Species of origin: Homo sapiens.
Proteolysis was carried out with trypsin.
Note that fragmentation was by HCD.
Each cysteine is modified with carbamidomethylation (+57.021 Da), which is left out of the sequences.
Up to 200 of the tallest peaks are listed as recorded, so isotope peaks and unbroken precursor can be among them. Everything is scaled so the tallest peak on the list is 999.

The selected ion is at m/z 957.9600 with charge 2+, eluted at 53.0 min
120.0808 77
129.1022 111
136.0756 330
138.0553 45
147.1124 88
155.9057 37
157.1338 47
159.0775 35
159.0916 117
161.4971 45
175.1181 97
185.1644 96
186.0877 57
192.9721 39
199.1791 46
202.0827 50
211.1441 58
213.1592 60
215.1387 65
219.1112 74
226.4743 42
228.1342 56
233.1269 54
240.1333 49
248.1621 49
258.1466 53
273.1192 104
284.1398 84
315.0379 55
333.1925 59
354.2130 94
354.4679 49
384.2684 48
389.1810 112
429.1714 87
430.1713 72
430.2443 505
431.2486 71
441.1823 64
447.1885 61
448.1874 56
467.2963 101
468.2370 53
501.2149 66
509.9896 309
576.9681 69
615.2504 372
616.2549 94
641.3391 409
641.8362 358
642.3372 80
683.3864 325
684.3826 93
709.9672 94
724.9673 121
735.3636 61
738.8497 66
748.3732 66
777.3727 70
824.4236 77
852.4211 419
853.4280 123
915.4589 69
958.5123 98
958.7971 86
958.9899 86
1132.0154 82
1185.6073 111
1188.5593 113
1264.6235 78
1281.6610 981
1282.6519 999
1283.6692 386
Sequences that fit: {"SSNASWPPEFQPGVPWK selected as M+1": "85%", "other": "15%"}
Molecular formula: C90H124N22O25
Backbone bonds with an ion: 6 of 16
Taxon: Homo sapiens
Residues whose order the peaks leave open: S1-S5, P7-Q11, P12-V14
Fragment assignments:
immonium F: 120.0808
y1-H2O: 129.1022
y1: 147.1124
immonium W: 159.0916
internal SNA: 273.1192
y2: 333.1925
b5-H2O: 429.1714
y3: 430.2443
y3 13C: 431.2486
b5: 447.1885
b6-H2O: 615.2504
b6-H2O 13C: 616.2549
y11 2+: 641.3391
y11 2+ 13C: 641.8362
y11 2+ 13C2: 642.3372
y6: 683.3864
y11-NH3: 1264.6235
y11: 1281.6610